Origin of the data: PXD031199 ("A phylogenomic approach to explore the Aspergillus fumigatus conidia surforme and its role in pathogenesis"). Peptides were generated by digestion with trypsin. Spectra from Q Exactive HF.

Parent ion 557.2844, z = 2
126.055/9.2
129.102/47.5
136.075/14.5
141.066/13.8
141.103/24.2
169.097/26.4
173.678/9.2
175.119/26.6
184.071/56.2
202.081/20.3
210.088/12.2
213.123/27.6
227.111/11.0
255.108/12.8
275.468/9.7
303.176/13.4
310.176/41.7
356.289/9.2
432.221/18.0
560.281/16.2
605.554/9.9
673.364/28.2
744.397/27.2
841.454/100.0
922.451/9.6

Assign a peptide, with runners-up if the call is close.
1. GGSAPALQEGAR [99%]

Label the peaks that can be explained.
mz,ion
141.103,int(AP-CO)
169.097,int(AP)
175.119,y1
184.071,b3-H2O
202.081,b3
255.108,b4-H2O
303.176,y3
432.221,y4
560.281,y5
673.364,y6
744.397,y7
841.454,y8

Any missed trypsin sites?
Zero missed sites.